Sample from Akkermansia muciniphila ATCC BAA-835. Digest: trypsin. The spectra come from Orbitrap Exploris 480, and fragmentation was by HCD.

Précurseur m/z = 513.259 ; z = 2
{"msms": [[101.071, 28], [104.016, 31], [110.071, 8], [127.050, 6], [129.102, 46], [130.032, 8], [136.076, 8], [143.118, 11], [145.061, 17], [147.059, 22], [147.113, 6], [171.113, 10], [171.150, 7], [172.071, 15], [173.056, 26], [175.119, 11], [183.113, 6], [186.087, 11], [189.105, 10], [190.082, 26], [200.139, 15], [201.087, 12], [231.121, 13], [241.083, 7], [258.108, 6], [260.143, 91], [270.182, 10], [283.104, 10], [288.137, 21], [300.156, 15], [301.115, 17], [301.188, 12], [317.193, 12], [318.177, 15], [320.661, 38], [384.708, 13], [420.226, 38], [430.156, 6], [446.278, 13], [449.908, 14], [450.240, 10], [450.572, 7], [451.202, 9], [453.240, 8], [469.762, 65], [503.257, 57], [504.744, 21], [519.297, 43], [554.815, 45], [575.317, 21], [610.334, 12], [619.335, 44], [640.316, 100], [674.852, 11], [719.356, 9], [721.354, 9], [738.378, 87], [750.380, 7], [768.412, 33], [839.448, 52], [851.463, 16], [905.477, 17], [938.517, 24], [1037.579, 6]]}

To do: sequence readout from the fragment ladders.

The precursor has m/z 513.259 and charge 2+, which gives a neutral mass of 1024.503 Da.

Stepping through the y ions from the C-terminus, beginning from water plus a proton (19.018):
y1 147.113: +128.095 = K
y3 318.177: +171.064 = a gap that could be G + N
y4 446.278: +128.101 = K
y5 575.317: +129.039 = E
y6 738.378: +163.061 = Y
y7 851.463: +113.085 = L/I
From the end of the y ladder to the whole peptide (MH+): 174.05 = a gap that could be A + C, or S + S

b ions: N-terminus first, starting mass one proton (1.007):
b2 288.137: +287.130 = a gap that could be M + R, or T + W
b3 451.202: +163.065 = Y

These steps get as far as [174.05 Da]LYEK[171.064 Da]K, leaving the gaps open. Leu and Ile weigh the same, so both are written L.

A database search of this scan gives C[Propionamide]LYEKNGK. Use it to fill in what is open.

- C[Propionamide]: calculated 174.046, observed 174.05
- NG: calculated 171.064, observed 171.064
Whole peptide: calculated 1024.501 Da, measured 1024.503.

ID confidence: highly likely
Peak labels: y1 at 147.113 | y3 at 318.177 | y4 at 446.278 | y5 at 575.317 | y6 at 738.378 | y7 at 851.463 | b2 at 288.137 | b3 at 451.202 | y1-18 at 129.102 | y6-17 at 721.354 | a1 at 147.059 | a2 at 260.143 | precursor-17(2+) at 504.744 | Y immonium at 136.076